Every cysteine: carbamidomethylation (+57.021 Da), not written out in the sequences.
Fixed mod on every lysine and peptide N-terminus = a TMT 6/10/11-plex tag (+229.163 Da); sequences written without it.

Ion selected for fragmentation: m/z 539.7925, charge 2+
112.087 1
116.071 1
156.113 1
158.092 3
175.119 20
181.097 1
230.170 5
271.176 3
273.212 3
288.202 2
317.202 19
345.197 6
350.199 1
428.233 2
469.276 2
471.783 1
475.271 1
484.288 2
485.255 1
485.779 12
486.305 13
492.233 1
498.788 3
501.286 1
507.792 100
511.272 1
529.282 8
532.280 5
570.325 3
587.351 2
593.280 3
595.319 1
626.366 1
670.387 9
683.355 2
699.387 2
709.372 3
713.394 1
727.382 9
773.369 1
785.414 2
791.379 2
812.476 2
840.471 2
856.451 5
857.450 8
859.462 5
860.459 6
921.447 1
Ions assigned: 112.087 immonium R-17 | 158.092 y1-17 | 175.119 y1 | 230.170 intact tag | 271.176 y2-17 | 288.202 y2 | 317.202 a1 | 345.197 b1 | 428.233 b2-64 | 469.276 y4-17 | 486.305 y4 | 492.233 b2 | 507.792 precursor-64^2 | 529.282 b3-64 | 570.325 y5-17 | 587.351 y5 | 593.280 b3 | 670.387 y6-64 | 727.382 b5-64 | 773.369 b5-18 | 791.379 b5 | 840.471 b6-64
Candidates, best first:
#1 DM(ox)TPTIR (99%)
Molecular formula: C42[13C]4H80N11[15N]O15S
Theoretical neutral mass: 1077.5691 Da
Precursor mass error: +1.2 ppm
Matched intensity: 74%
Order taken from the database: P4-T5

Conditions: This one is from Rattus norvegicus. Protease: trypsin. The peptide ions were fragmented by HCD; the mass spectrometer was Q Exactive.